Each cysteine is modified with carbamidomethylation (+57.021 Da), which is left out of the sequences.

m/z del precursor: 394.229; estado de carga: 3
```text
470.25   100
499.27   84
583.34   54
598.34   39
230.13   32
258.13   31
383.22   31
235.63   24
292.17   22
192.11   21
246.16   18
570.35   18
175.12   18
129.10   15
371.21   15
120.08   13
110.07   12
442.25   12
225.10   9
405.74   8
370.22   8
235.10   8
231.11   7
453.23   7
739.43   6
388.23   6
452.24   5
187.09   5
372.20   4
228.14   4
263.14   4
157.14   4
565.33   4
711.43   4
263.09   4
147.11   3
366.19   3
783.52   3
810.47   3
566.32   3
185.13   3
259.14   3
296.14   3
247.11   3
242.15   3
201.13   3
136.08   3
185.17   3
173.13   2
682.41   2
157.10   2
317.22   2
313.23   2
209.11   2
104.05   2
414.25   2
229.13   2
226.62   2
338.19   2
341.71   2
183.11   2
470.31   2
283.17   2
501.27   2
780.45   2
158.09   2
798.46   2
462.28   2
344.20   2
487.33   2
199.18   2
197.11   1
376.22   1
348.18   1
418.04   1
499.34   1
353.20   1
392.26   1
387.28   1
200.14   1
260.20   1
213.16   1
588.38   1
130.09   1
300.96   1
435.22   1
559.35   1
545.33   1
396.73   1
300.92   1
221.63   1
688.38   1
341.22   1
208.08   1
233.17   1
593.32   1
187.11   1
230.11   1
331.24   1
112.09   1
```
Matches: unidentified
Observed mass: 1179.665 Da

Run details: The sample: material: bacterial cells; medium: meat simulation medium; time: exponential growth phase. The digest was prepared with trypsin. The mass spectrometer used was Q Exactive HF-X, with HCD as the fragmentation method.